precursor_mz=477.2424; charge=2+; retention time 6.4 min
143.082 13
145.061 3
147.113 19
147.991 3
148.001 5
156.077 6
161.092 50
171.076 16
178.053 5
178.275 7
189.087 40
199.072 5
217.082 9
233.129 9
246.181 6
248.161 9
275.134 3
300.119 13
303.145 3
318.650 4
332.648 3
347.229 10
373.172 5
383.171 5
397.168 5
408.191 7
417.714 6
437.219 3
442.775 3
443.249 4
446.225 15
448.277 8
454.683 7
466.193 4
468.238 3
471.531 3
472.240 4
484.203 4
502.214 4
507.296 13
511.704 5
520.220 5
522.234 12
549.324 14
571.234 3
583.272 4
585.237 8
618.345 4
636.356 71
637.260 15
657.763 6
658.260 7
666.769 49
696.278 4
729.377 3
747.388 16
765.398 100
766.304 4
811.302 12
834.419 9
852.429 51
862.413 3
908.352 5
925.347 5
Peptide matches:
  TSESTTTVK (99%)
Theoretical neutral mass: 952.4713 Da | Explained intensity: 59% | Cleavages seen: 8 of 8 | Source protein: Erbin (ERBIN, Q96RT1) | Neutral mass: 952.470 Da | Order taken from the database: none
Labelled peaks:
765.40	y7
636.36	y6
852.43	y8
161.09	a2
189.09	b2
147.11	y1
171.08	b2-18
747.39	y7-18
549.32	y5
300.12	b3-18
347.23	y3
217.08	internal SE
834.42	y8-18
448.28	y4
246.18	y2
417.71	y8-18(2+)
199.07	internal SE-18
618.35	y6-18
468.24	precursor-18(2+)

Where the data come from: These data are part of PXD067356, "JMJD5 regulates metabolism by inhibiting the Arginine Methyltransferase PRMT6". Species in the dataset: Homo sapiens and Mus musculus. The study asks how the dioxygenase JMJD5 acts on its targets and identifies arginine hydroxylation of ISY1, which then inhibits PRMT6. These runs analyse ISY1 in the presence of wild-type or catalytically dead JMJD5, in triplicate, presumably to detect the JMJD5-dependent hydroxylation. Sample conditions: genotype: JMJD5 catalytically dead mutant. Digestion was done with trypsin. Precursors were fragmented using HCD; instrument: Orbitrap Fusion Lumos.